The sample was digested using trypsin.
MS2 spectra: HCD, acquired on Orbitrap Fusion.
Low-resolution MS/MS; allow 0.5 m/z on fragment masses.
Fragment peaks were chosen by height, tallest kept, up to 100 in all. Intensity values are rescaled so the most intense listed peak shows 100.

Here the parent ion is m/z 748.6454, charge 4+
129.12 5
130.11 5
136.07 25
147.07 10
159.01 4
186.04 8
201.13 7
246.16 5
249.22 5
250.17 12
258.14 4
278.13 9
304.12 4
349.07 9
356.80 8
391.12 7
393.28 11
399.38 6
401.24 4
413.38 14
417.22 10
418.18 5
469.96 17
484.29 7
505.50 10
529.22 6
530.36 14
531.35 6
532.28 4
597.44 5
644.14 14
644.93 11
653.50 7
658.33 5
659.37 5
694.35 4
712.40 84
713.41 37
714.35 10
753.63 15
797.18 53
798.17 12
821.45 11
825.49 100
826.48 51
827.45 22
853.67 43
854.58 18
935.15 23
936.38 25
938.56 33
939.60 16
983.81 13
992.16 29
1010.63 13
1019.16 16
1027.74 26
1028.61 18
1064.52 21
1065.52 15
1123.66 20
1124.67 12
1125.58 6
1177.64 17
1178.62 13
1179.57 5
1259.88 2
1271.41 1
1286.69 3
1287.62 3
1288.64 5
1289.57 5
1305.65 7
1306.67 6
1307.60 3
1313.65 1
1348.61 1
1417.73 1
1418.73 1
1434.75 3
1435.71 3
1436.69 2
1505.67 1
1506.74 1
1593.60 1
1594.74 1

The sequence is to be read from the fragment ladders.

The 4+ precursor at m/z 748.6454 corresponds to a neutral mass of 2990.552 Da.

For the y series, read from the C-terminus and start from water plus a proton (19.018):
y1 147.07: +128.05 = K/Q
y2 246.16: +99.09 = V
y3 393.28: +147.12 = F
y4 530.36: +137.08 = H
y5 658.33: +127.97 = K/Q
y6 821.45: +163.12 = Y
y7 936.38: +114.93 = D
y8 1064.52: +128.14 = K/Q
y9 1177.64: +113.12 = L/I
y10 1305.65: +128.01 = K/Q
y11 1434.75: +129.10 = E
y12 1505.67: +70.92 = A
From the last y ion up to MH+: 1485.89 = a gap that this step does not resolve

b series | from N-terminus | start H+ (1.007):
b(n) 484.29: +483.28 = a gap that this step does not resolve
b(n) 597.44: +113.15 = L/I
b(n) 712.40: +114.96 = D
b(n) 825.49: +113.09 = L/I
b(n) 938.56: +113.07 = L/I
b(n) 1123.66: +185.10 = a mass that would fit A + N, or G + K/Q
b(n) 1286.69: +163.03 = Y

Across the two ladders, b 1286.69 to the complement of y 1505.67: 200.21 = a mass that would fit A + E, or C + P, or L/I + S, or T + V

Reading, N- to C-terminus: {483.28}LDLL{185.10}Y{200.21}AE(K/Q)L(K/Q)DY(K/Q)HFV(K/Q) (unresolved stretches are given as masses). L stands for leucine or isoleucine, which have the same mass.

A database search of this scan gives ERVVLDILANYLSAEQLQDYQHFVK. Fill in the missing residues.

Gap 483.28 -> ERVV (483.281)
Gap 185.10 -> AN (185.080)
Gap 200.21 -> LS (200.116)
Calculated mass 2990.550 Da; observed 2990.552 Da.

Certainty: 0.95
Fragment assignments: y1 (147.07) | y2 (246.16) | y3 (393.28) | y4 (530.36) | y5 (658.33) | y6 (821.45) | y7 (936.38) | y8 (1064.52) | y9 (1177.64) | y10 (1305.65) | y10++ (653.50) | y11 (1434.75) | y12 (1505.67) | y12++ (753.63) | y13++ (797.18) | y14++ (853.67) | y15++ (935.15) | y16++ (992.16) | y17++ (1027.74) | b4 (484.29) | b5 (597.44) | b6 (712.40) | b6++ (356.80) | b7 (825.49) | b7++ (413.38) | b8 (938.56) | b8++ (469.96) | b9++ (505.50) | b10 (1123.66) | b11 (1286.69) | b11++ (644.14) | y1-H2O (129.12) | y10-H2O (1287.62) | y10-NH3 (1288.64) | b6-H2O (694.35) | a2 (258.14) | imm. Y (136.07) | y4 M+1 (531.35) | b6 M+1 (713.41) | b7 M+1 (826.48) | b8 M+1 (939.60) | y8 M+1 (1065.52) | b10 M+1 (1124.67) | y9 M+1 (1178.62) | y10-NH3 M+1 (1289.57) | y10 M+1 (1306.67) | y11 M+1 (1435.71) | y12 M+1 (1506.74)